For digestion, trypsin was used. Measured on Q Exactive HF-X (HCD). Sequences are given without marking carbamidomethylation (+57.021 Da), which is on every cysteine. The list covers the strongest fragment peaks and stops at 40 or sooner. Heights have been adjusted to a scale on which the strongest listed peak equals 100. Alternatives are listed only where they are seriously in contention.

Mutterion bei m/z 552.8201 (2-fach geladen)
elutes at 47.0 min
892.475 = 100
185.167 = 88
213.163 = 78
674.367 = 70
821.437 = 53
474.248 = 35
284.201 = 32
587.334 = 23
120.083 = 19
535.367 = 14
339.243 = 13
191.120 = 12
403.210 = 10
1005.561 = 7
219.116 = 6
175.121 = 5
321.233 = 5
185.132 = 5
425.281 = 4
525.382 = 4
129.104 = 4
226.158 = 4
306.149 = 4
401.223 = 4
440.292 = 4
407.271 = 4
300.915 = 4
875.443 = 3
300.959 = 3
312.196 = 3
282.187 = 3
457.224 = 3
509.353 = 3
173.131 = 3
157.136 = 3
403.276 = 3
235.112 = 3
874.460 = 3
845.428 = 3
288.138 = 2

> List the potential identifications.
VLAFSIANNR
Reliability: very high

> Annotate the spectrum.
120.083 imm(F); 157.136 int(LA-CO); 175.121 y1; 185.132 int(LA); 185.167 a2; 191.120 int(AF-CO); 213.163 b2; 219.116 int(AF); 235.112 int(FS); 284.201 b3; 288.138 int(AFS-H2O); 306.149 int(AFS); 403.210 y3; 457.224 y4-NH3; 474.248 y4; 587.334 y5; 674.367 y6; 821.437 y7; 874.460 y8-H2O; 875.443 y8-NH3; 892.475 y8; 1005.561 y9